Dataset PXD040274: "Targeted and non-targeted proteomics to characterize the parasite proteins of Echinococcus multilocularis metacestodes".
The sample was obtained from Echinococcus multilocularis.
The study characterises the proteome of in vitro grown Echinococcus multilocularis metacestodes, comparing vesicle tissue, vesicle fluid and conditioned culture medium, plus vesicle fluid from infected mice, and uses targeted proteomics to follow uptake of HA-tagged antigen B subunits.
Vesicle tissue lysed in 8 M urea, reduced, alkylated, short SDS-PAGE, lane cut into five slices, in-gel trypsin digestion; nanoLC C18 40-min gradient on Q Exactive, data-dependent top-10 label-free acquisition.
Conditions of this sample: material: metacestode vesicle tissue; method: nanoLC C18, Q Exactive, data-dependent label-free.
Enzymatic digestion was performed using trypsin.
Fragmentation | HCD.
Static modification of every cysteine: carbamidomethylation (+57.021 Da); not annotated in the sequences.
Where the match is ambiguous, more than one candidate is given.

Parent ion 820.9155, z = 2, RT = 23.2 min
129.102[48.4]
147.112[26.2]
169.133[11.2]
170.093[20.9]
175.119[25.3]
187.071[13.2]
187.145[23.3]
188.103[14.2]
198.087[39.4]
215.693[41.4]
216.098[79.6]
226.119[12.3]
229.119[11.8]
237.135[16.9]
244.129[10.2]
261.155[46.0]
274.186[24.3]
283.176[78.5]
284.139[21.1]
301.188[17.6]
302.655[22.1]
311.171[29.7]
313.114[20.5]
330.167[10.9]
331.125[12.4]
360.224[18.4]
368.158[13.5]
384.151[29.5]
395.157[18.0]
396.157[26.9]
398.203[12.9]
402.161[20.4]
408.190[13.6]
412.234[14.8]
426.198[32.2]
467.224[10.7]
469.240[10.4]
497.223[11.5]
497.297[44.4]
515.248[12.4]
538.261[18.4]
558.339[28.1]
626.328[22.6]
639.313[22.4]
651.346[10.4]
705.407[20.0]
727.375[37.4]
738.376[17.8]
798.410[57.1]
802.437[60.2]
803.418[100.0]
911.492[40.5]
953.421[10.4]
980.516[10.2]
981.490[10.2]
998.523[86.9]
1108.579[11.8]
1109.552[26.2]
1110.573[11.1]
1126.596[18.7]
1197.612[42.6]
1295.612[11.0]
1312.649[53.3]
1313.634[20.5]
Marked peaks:
y1: 147.112
y2: 261.155
y3: 360.224
y5: 626.328
y6: 727.375
y7: 798.410
y8: 911.492
y9: 998.523
y10: 1126.596
y11: 1197.612
y12: 1312.649
b3: 216.098
b6: 515.248
y1-H2O: 129.102
y2-NH3: 244.129
y9-H2O: 980.516
y9-NH3: 981.490
y10-H2O: 1108.579
y10-NH3: 1109.552
y12-NH3: 1295.612
b3-H2O: 198.087
b4-H2O: 311.171
b5-H2O: 426.198
a3: 188.103
internal DA: 187.071
internal ID: 229.119
internal HV: 237.135
internal TID: 330.167
internal TEH: 368.158
internal DAQS: 402.161
internal TEHV: 467.224
Likeliest peptide: GGTIDAQSLATEHVNK
Match probability: 99%
Modifications: none
Chemical formula: C68H113N21O26
Mass error: -0.1 ppm
From protein: Programmed cell death 6 interacting protein (EmuJ_000997550, A0A068YG08)
Protein positions: 596-611
Taxon: Echinococcus multilocularis
Order not shown by the fragments: G1-T3, E12-H13